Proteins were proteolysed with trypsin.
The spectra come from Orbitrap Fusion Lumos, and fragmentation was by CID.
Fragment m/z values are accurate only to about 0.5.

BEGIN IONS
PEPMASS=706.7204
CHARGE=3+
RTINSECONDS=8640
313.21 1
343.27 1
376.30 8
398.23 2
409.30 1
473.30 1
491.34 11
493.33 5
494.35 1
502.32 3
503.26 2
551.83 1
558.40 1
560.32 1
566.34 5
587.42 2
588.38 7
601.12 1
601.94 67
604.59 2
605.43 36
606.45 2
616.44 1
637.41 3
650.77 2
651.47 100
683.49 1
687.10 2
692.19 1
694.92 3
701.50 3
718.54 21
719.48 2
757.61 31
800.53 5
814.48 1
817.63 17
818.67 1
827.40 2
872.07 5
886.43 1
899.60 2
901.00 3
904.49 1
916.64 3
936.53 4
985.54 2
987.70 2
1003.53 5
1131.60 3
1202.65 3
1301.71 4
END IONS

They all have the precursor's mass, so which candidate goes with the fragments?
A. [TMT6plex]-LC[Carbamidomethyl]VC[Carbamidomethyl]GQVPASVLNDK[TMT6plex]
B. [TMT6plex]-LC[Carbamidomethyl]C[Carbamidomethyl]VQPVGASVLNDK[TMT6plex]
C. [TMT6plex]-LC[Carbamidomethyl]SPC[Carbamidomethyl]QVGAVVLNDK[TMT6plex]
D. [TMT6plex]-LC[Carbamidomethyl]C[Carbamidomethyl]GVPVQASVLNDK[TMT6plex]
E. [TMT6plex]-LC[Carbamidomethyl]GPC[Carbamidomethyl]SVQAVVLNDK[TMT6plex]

Answer: E, [TMT6plex]-LC[Carbamidomethyl]GPC[Carbamidomethyl]SVQAVVLNDK[TMT6plex]. Matched b and y ions per candidate: 12 for A, 13 for B, 15 for C, 15 for D and 19 for E.

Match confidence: 99%
Interpreted peaks: [(651.47, "y10^2 or b10^2"), (601.94, "b9^2"), (605.43, "y3"), (757.61, "b12^2"), (718.54, "y4"), (817.63, "y5"), (491.34, "y2"), (376.30, "y1"), (588.38, "y3-NH3"), (800.53, "y5-NH3"), (872.07, "b14^2"), (493.33, "b7-H2O^2"), (1003.53, "b7"), (566.34, "b8^2"), (1301.71, "b10"), (916.64, "y6"), (1131.60, "b8"), (502.32, "b7^2"), (1202.65, "b9"), (606.45, "y3+i"), (719.48, "y4+i"), (587.42, "y3-H2O"), (987.70, "y7"), (818.67, "y5+i"), (904.49, "b6")]